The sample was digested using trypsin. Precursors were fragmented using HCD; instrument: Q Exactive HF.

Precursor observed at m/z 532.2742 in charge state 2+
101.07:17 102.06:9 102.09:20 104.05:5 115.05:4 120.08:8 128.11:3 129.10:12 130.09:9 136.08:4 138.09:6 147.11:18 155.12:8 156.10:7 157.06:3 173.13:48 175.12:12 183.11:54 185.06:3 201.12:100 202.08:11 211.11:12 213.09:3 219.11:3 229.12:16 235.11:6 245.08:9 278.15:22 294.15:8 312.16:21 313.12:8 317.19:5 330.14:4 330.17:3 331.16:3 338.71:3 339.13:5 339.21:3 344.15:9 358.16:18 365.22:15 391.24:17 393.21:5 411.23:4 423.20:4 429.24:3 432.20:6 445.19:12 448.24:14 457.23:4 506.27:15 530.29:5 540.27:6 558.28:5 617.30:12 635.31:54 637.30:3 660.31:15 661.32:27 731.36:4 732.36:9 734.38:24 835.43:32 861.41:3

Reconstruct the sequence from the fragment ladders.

Precursor m/z = 532.2742, charge = 2+, neutral mass = 1062.534 Da.

From the C-terminus, the y series, with water plus one proton (19.018) as its origin:
y1 147.11: +128.09 = K
y2 278.15: +131.04 = M
y3 391.24: +113.09 = L/I
y4 506.27: +115.03 = D
y5 635.31: +129.04 = E
y6 734.38: +99.07 = V
y7 835.43: +101.05 = T
From the final y ion to the full peptide (MH+): 228.11 = possibly D + L/I, or E + V, or M + P (order not shown)

For the b series, read from the N-terminus and start from a proton (1.007):
b2 229.12: +228.11 = possibly D + L/I, or E + V, or M + P (order not shown)
b3 330.17: +101.05 = T
b4 429.24: +99.07 = V
b5 558.28: +129.04 = E

From these steps alone: <gap 228.11>TVEDLMK. Read L as L or I.

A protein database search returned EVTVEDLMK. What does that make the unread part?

EV weighs 228.111, for the gap of 228.11.
Peptide mass: 1062.527 Da (calculated).

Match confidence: very likely
Peaks accounted for:
| m/z | ion |
|---|---|
| 102.06 | a(1) |
| 104.05 | imm. M |
| 129.10 | y(1)-H2O |
| 130.09 | y(1)-NH3 |
| 147.11 | y(1) |
| 201.12 | a(2) |
| 211.11 | b(2)-H2O |
| 229.12 | b(2) |
| 245.08 | int ED |
| 278.15 | y(2) |
| 312.16 | b(3)-H2O |
| 330.17 | b(3) |
| 344.15 | int VED |
| 358.16 | int EDL |
| 391.24 | y(3) |
| 411.23 | b(4)-H2O |
| 429.24 | b(4) |
| 445.19 | int TVED |
| 457.23 | int VEDL |
| 506.27 | y(4) |
| 530.29 | a(5) |
| 540.27 | b(5)-H2O |
| 558.28 | b(5) |
| 617.30 | y(5)-H2O |
| 635.31 | y(5) |
| 734.38 | y(6) |
| 835.43 | y(7) |